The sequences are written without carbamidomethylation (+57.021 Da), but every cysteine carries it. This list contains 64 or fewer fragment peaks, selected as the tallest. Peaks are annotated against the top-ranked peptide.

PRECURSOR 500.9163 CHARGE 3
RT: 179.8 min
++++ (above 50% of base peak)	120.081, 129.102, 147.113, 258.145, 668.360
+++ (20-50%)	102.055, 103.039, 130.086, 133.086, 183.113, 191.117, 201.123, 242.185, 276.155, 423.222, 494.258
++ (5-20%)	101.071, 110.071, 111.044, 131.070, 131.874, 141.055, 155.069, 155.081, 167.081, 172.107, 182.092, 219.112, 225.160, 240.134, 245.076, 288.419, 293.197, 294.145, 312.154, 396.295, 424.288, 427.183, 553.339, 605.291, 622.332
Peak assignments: 120.081 [immonium F] | 129.102 [y1-H2O] | 147.113 [y1] | 668.360 [b6-H3PO4] | 258.145 [y2-H2O] | 242.185 [b2] | 130.086 [y1-NH3] | 494.258 [y4] | 423.222 [y3] | 276.155 [y2] | 102.055 [immonium E] | 191.117 [AF-CO internal] | 219.112 [AF internal] | 605.291 [y5-NH3] | 101.071 [immonium Q] | 424.288 [b4-H3PO4] | 245.076 [ED internal] | 553.339 [b5-H3PO4] | 225.160 [b2-NH3]
Proposed sequence: KIS(ph)LEDIQAFEK (prob. 99%)
Modified residues: phosphorylation on S3
Calculated monoisotopic mass: 1499.7273 Da
Cleavages seen: 5 of 11
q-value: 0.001
Protein match: DnaJ homolog subfamily C member 9 (DNAJC9, Q8WXX5)
Measured neutral mass: 1499.727 Da
Order not fixed by the main ion series: K1-I2, S3-Q8

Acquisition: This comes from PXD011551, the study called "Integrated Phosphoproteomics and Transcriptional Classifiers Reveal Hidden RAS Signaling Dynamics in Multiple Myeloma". The sample was obtained from Homo sapiens. Experimental condition: health: multiple myeloma; strain: MM.1S; extract: phosphopeptide enrichment (Fe3+-IMAC). The peptides result from digestion with trypsin. Fragmentation by HCD; spectra measured on Q Exactive Plus.